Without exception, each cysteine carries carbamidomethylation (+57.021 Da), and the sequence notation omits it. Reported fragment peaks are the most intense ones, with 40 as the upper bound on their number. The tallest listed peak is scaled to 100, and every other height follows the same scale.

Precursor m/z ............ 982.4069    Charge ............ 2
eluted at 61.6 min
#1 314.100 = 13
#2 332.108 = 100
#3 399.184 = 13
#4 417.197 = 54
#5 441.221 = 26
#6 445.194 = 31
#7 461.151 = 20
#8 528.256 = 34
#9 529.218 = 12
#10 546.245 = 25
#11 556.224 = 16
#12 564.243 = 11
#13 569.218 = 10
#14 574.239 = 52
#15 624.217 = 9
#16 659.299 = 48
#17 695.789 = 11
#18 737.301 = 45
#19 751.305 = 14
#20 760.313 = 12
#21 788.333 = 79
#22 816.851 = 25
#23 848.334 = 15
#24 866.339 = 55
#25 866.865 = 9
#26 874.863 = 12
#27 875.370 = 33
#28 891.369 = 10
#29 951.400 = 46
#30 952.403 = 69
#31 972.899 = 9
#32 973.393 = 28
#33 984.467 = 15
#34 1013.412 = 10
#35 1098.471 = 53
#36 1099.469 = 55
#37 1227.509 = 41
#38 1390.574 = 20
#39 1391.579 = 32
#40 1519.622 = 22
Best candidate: SEDIEYEFFEM[Oxidation]SHER, 0.99
Formula: C85H118N20O32S | Calculated mass: 1962.7942 Da | Precursor error: +2.6 ppm | Explained intensity: 70% | Backbone bonds with an ion: 8 of 14 | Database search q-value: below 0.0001
Fragment assignments:
#1 314.100 = 13 b3-H2O+
#2 332.108 = 100 b3+
#3 399.184 = 13 ?
#4 417.197 = 54 a4+
#5 441.221 = 26 y3+
#6 445.194 = 31 b4+
#7 461.151 = 20 ?
#8 528.256 = 34 y4+
#9 529.218 = 12 ?
#10 546.245 = 25 a5+
#11 556.224 = 16 b5-H2O+
#12 564.243 = 11 ?
#13 569.218 = 10 ?
#14 574.239 = 52 b5+
#15 624.217 = 9 ?
#16 659.299 = 48 ?
#17 695.789 = 11 y10++
#18 737.301 = 45 b6+
#19 751.305 = 14 y11-H2O++
#20 760.313 = 12 y11++
#21 788.333 = 79 ?
#22 816.851 = 25 y12++
#23 848.334 = 15 b7-H2O+
#24 866.339 = 55 b7+
#25 866.865 = 9 ?
#26 874.863 = 12 ?
#27 875.370 = 33 ?
#28 891.369 = 10 ?
#29 951.400 = 46 y7+
#30 952.403 = 69 ?
#31 972.899 = 9 ?
#32 973.393 = 28 prec-H2O++
#33 984.467 = 15 ?
#34 1013.412 = 10 b8+
#35 1098.471 = 53 y8+
#36 1099.469 = 55 y8+ M+1
#37 1227.509 = 41 y9+
#38 1390.574 = 20 y10+
#39 1391.579 = 32 y10+ M+1
#40 1519.622 = 22 y11+

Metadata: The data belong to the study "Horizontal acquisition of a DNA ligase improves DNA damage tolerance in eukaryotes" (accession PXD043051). Species sampled: Adineta vaga. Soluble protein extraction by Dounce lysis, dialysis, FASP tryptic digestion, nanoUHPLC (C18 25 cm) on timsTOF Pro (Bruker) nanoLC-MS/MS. The sample: material: whole animal soluble protein extract. Proteins were digested with trypsin. Which instrument? timsTOF Pro.